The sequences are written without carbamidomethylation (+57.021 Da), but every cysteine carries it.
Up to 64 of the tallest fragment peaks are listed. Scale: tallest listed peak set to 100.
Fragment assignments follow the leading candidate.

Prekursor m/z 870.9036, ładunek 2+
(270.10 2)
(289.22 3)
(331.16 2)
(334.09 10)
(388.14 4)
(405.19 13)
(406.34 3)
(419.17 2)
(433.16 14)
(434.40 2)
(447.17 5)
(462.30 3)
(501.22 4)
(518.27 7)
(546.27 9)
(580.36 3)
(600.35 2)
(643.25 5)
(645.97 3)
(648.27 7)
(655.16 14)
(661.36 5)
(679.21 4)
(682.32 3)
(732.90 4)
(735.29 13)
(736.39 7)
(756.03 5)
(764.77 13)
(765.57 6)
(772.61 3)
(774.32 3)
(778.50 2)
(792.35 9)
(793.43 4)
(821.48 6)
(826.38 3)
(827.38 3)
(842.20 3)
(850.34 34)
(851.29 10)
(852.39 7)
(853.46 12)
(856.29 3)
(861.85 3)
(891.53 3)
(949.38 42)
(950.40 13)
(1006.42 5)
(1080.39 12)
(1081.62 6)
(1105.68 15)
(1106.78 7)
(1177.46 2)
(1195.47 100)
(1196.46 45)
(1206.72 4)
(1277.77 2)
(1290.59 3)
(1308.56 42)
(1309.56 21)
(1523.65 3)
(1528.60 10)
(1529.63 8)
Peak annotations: 270.10: b3, 405.19: a4, 433.16: b4, 462.30: y4, 518.27: a5, 546.27: b5, 643.25: b6-18, 648.27: y6, 655.16: y12^2+, 661.36: b6, 735.29: y7, 764.77: y14^2+, 774.32: b7-18, 792.35: b7, 793.43: b7 iso1, 821.48: y15^2+, 850.34: y8, 851.29: y8 iso1, 861.85: p-18^2+, 891.53: b8, 949.38: y9, 950.40: y9 iso1, 1006.42: b9, 1080.39: y10, 1177.46: y11-18, 1195.47: y11, 1196.46: y11 iso1, 1290.59: y12-18, 1308.56: y12, 1309.56: y12 iso1, 1523.65: b14, 1528.60: y14, 1529.63: y14 iso1
Candidate: VIGYLN[+0.9840]MVDSGEEDAK (prob. 99%)
Modifications: deamidation on N6
Calculated mass: 1739.7924 Da
Bond coverage: 12 of 15
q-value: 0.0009
Protein match: Inorganic pyrophosphatase (ppa, A0A7V9Z377)
Order not fixed by the main ion series: G11-E12, E13-D14, A15-K16

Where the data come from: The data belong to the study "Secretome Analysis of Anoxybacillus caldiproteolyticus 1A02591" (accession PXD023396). Origin (species): Thermaerobacillus caldiproteolyticus. Sample conditions: strain: 1A02591; material: culture supernatant (secretome); medium: casein medium (0.3% casein, 0.2% yeast extract, artificial seawater, pH 7.5); time: 12 h growth at 55°C; extract: TCA/acetone precipitated proteins, trypsin digest; genome: JAEILW000000000. Digestion of the proteins employed trypsin. Instrument = LTQ Orbitrap Elite; fragmentation = CID. Fragment m/z values are accurate only to about 0.5.